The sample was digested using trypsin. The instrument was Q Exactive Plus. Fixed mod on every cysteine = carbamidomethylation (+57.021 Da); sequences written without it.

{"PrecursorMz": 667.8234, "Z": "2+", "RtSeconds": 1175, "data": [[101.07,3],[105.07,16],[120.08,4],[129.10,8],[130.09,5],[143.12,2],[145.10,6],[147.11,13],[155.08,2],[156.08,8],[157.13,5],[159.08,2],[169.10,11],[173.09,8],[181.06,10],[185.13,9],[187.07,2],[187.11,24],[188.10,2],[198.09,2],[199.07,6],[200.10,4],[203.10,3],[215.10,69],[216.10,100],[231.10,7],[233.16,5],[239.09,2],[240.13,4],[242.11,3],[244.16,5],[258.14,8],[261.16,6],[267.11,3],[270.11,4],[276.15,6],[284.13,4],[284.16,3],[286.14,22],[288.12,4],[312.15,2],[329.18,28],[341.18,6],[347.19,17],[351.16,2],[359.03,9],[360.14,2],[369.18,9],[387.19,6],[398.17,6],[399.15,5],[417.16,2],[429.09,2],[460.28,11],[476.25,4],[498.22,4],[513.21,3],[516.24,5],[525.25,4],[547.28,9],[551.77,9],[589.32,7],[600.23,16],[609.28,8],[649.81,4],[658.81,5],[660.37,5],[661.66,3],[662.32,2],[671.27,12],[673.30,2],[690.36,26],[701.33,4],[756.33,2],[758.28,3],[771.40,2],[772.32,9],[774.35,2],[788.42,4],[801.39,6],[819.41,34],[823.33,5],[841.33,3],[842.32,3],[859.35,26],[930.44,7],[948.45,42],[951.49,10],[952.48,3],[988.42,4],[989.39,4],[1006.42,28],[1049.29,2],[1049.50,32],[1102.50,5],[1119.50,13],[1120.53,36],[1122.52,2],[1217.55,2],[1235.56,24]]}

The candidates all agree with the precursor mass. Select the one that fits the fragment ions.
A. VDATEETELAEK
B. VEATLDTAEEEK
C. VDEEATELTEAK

(A)

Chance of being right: 90%
Labelled peaks: 129.10 [y1-H2O], 130.09 [y1-NH3], 145.10 [int(AT-CO)], 147.11 [y1], 155.08 [int(AT-H2O)], 157.13 [int(LA-CO)], 159.08 [int(DA-CO)], 173.09 [int(AT)], 185.13 [int(LA)], 187.07 [int(DA)], 187.11 [a2], 203.10 [int(TE-CO)], 215.10 [b2], 231.10 [int(TE)], 258.14 [a3], 270.11 [int(DAT-H2O)], 276.15 [y2], 286.14 [b3], 288.12 [int(DAT)], 329.18 [y3-H2O], 347.19 [y3], 360.14 [int(TEE)], 369.18 [b4-H2O], 387.19 [b4], 417.16 [int(DATE)], 460.28 [y4], 498.22 [b5-H2O], 516.24 [y9-H2O 2+], 525.25 [y9 2+], 551.77 [y10-H2O 2+], 589.32 [y5], 609.28 [y11-H2O 2+], 658.81 [precursor-H2O 2+], 690.36 [y6], 819.41 [y7], 930.44 [y8-H2O], 948.45 [y8], 1049.50 [y9], 1120.53 [y10], 1217.55 [y11-H2O], 1235.56 [y11]